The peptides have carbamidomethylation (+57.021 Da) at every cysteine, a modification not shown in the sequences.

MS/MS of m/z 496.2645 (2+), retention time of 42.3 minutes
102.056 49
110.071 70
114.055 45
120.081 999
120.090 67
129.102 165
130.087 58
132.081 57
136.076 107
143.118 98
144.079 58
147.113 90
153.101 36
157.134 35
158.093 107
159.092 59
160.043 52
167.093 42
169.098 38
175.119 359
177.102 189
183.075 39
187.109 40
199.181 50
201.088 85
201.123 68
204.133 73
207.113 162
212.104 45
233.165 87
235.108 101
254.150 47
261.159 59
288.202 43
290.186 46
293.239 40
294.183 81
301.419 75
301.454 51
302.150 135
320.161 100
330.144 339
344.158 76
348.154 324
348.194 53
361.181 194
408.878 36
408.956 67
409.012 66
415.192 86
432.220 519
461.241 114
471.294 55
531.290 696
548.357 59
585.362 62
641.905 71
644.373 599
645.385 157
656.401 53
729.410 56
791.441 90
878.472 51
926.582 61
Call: [+42.0106]-ASFLVAGER
Posterior probability: 99%
Alternative assignments: n/a
Modifications: acetylation on the N-terminus | Theoretical neutral mass: 990.5134 Da | Explained intensity: 66% | Neutral mass: 990.514 Da
Identified fragments:
* 120.081 = imm(F)
* 531.290 = y5
* 644.373 = y6
* 432.220 = y4
* 175.119 = y1
* 330.144 = b3-H2O
* 348.154 = b3
* 361.181 = y3
* 207.113 = int(SF-CO)
* 461.241 = b4
* 158.093 = y1-NH3
* 235.108 = int(SF)
* 320.161 = a3
* 791.441 = y7
* 233.165 = int(FL-CO)
* 415.192 = y4-NH3
* 201.088 = b2
* 344.158 = y3-NH3
* 261.159 = int(FL)
* 348.194 = int(SFL)
* 878.472 = y8
* 102.056 = imm(E)
* 114.055 = b1
* 183.075 = b2-H2O

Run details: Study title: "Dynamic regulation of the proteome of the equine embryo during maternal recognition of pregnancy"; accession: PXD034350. Material from Equus caballus was analysed. The study examines how the proteome and transcriptome of the equine embryo change during maternal recognition of pregnancy. Embryos were collected by uterine flushing from mares on days 10 to 13 after ovulation, and proteins were compared mainly between small (≤5 mm) and large (≥7 mm) embryos. Recorded for this sample: material: embryo (conceptus). Protease for the digest: trypsin. Instrument = Q Exactive HF; fragmentation = HCD.